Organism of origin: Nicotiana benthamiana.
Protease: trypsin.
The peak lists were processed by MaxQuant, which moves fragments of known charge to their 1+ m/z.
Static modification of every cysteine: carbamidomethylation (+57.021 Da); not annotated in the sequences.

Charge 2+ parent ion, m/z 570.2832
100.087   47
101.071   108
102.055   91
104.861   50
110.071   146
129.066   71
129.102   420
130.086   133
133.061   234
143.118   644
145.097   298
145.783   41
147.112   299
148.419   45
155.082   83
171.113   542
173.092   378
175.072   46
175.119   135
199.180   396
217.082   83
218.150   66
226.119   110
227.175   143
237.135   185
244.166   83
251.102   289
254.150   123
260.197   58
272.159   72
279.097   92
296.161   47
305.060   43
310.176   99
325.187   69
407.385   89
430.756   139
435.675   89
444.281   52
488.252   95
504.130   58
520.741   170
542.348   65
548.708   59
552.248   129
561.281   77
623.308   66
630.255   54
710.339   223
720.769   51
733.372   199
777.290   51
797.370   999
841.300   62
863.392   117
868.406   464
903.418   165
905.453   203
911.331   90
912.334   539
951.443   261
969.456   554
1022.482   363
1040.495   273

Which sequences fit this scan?
VATASSDM(ox)TIK, high

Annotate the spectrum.
147.11: y1+; 260.20: y2+; 623.31: y5+; 710.34: y6+; 797.37: y7+; 868.41: y8+; 969.46: y9+; 1040.50: y10+; 171.11: b2+; 272.16: b3+; 129.10: y1-H2O+; 130.09: y1-NH3+; 444.28: y4-CH4SO+; 733.37: y7-CH4SO+; 905.45: y9-CH4SO+; 951.44: y9-H2O+; 1022.48: y10-H2O+; 254.15: b3-H2O+; 325.19: b4-H2O+; 143.12: a2+; 244.17: a3+; 561.28: precursor-H2O++; 145.10: AT-CO internal; 155.08: AT-H2O internal; 173.09: AT internal; 175.07: SS internal

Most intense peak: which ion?
Ion: y7+. m/z: 797.370. Corresponds to the last 7 residues (SSDMTIK), charge 1+.

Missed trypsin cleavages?
The peptide contains none.

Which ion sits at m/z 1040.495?
Peak m/z 1040.495 -> y10+: the last 10 residues (ATASSDMTIK), charge 1+.

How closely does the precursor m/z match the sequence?
A theoretical m/z of 570.2843 puts the error at -1.9 ppm.